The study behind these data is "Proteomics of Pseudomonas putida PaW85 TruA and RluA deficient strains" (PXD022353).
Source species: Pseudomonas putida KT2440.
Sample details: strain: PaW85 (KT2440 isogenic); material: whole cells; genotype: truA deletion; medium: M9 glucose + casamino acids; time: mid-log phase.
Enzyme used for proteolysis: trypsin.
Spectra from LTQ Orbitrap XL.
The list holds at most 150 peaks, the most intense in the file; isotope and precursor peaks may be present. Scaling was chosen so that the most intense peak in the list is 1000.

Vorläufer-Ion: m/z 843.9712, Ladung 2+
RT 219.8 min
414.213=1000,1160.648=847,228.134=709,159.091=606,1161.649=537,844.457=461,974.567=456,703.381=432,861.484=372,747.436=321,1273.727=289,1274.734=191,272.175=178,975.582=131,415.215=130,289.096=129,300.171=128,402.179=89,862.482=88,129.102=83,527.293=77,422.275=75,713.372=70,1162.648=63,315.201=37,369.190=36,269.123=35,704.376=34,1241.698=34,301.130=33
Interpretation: INWLWINPEVFKK
Confidence: 99%
PTMs: none
Monoisotopic mass: 1685.9293 Da
Intensity explained: 82%
Organism: Pseudomonas putida
Order not fixed by the main ion series: I1-N2, P8-V10, F11-K13
Peak identities: 129.102 y1-H2O, 159.091 immonium W, 228.134 b2, 272.175 WL-CO internal, 300.171 WL internal, 301.130 NW internal, 414.213 b3, 415.215 b3 iso1, 422.275 y3, 527.293 b4, 713.372 b5, 747.436 y6, 861.484 y7, 862.482 y7 iso1, 974.567 y8, 1160.648 y9, 1161.649 y9 iso1, 1162.648 y9 iso2, 1273.727 y10, 1274.734 y10 iso1